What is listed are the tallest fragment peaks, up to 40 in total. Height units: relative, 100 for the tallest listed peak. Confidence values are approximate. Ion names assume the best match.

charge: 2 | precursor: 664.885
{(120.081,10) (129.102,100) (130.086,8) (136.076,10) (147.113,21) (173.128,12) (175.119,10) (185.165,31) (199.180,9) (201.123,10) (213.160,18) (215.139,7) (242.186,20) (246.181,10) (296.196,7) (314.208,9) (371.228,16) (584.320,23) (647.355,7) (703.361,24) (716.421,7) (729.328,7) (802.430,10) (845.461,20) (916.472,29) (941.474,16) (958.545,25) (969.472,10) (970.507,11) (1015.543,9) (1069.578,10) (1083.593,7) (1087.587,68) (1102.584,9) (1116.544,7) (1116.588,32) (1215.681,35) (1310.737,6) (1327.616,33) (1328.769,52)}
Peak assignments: y1 +K at 147.113 | y2 +V at 246.181 | y6 at 716.421 | y7 +E at 845.461 | y8 +I at 958.545 | y9 +E at 1087.587 | y10 +K at 1215.681 | b2 +LK at 242.186 | b3 +E at 371.228 | b8 at 970.507 | b9 +I at 1083.593 | y1-H2O at 129.102 | y1-NH3 at 130.086 | y9-H2O at 1069.578 | p at 1328.769
Assignment: LKEIEDELIVK, near certain, 99%
Mods: none | Share of listed intensity explained: 54% | Cleavages seen: 8 of 10 | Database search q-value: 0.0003 | Precursor neutral mass: 1327.755 Da | Residues the ladder does not order: D6-L8

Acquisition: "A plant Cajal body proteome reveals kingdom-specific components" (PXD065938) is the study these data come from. Organism(s): Nicotiana benthamiana. The sample: material: leaf nuclear fractions and isolated Cajal bodies; extract: fluorescence-activated sorted nuclei and particles, crosslink reversed; method: label-free, Orbitrap Exploris 480, top20 HCD; pooled peak list. Digestion: trypsin. Charge deconvolution was applied to those fragments whose charge was readable.